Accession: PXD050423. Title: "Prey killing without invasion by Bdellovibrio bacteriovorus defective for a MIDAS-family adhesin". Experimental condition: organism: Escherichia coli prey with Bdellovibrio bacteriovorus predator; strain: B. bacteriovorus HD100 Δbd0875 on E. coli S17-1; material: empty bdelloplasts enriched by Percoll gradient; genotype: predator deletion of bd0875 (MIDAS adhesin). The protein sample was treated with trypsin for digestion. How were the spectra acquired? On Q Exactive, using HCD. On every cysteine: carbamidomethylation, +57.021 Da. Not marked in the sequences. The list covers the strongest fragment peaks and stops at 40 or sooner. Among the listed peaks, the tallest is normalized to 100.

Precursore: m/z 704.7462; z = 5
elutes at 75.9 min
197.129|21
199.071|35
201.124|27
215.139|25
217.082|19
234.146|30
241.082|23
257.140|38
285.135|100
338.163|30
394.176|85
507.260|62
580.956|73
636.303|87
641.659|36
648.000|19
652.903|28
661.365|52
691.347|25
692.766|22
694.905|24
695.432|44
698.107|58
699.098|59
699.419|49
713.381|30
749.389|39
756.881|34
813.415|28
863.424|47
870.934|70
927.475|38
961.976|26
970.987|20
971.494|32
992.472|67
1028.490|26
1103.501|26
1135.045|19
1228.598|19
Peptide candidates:
1. HFAATGKPLFSSHMIDLSEESLQENIEICSK via the M+1 peak | 0.65
2. HFAATGKPLFSSHMIDLSEESLEENIEICSK | 0.25
Labelled peaks (top candidate): 199.071 -> int. SE-H2O; 201.124 -> int. LS; 217.082 -> int. SE; 234.146 -> y2; 257.140 -> a2; 285.135 -> b2; 338.163 -> b3-H2O; 394.176 -> y3; 507.260 -> y4; 580.956 -> b16^3; 636.303 -> y5; 691.347 -> b13^2; 713.381 -> b7; 749.389 -> y6; 756.881 -> b14^2; 813.415 -> b15^2; 863.424 -> y7; 870.934 -> b16^2; 927.475 -> b17^2; 961.976 -> b18-H2O^2; 970.987 -> b18^2; 971.494 -> b18^2+i; 992.472 -> y8; 1103.501 -> y9-NH3; 1135.045 -> b21-NH3^2